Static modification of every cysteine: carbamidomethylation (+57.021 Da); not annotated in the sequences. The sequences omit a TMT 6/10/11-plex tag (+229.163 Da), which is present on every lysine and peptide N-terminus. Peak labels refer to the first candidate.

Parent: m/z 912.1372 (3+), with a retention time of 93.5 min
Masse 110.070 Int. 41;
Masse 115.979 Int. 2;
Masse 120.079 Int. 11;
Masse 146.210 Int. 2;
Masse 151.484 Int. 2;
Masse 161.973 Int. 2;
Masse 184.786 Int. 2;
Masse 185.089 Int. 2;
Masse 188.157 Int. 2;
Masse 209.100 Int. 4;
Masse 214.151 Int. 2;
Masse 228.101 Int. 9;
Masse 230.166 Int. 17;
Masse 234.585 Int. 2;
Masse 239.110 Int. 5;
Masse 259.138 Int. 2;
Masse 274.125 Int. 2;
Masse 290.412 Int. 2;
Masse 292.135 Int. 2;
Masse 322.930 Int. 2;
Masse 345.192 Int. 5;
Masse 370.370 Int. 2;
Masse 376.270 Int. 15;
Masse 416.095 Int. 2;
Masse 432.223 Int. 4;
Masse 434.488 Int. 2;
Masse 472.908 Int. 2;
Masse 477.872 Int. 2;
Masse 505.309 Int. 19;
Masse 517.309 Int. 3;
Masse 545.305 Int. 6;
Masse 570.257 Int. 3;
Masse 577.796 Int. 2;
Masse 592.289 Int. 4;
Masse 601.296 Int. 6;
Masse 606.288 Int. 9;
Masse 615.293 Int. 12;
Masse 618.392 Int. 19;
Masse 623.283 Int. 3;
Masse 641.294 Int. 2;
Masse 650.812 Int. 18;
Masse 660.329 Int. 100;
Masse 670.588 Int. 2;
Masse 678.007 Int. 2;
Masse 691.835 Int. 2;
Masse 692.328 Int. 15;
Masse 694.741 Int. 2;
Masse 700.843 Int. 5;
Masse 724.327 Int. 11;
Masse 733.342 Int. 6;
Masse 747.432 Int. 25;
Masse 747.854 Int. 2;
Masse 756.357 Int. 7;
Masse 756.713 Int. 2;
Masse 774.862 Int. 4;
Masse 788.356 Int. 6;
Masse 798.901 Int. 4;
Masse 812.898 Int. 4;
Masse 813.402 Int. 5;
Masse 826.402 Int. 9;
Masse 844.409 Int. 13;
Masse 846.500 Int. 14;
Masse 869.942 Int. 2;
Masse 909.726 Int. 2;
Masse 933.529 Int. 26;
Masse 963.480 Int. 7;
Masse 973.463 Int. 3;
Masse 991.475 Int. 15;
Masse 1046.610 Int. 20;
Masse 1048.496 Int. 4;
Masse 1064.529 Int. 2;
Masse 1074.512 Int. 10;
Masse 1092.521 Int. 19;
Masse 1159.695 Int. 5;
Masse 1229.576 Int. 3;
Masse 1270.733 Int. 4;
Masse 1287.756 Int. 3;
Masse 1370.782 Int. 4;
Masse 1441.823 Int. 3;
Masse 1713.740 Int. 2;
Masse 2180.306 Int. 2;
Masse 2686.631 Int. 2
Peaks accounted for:
y1	376.27
y2	505.31
y3	618.39
y4	747.43
y5	846.50
y6	933.53
y7	1046.61
y8	1159.70
y9	1287.76
b1	345.19
b2	432.22
b3	545.31
b4	660.33
b6	844.41
b7	991.48
b8	1092.52
b9	1229.58
b9++	615.29
b10++	650.81
b11++	724.33
b12++	788.36
y9-NH3	1270.73
y10-CH4SO	1370.78
y11-CH4SO	1441.82
b6-H2O	826.40
b7-H2O	973.46
b8-H2O	1074.51
b9-H2O++	606.29
a3	517.31
a7	963.48
a8	1064.53
int PS	185.09
int HA	209.10
int TH	239.11
int PSFTH	570.26
int PSFTHA	641.29
imm. H	110.07
imm. F	120.08
tag ion	230.17
Leading candidate: DSLDPSFTHAM[+15.9949]QLLSVEIEK
Assignment confidence: 0.99
Not ruled out: none found
Mass error: -14.7 ppm | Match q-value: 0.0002 | Species: Mus musculus | Measured neutral mass: 2733.390 Da | Residues the ladder does not order: P5-S6

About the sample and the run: This sample is of Mus musculus origin. The sample: run type: fraction series; material: striatum; mixed conditions: vehicle + L-dopa and sitagliptin + L-dopa; fraction: fraction 07. For digestion, trypsin was used. Acquisition: HCD on Orbitrap Exploris 240.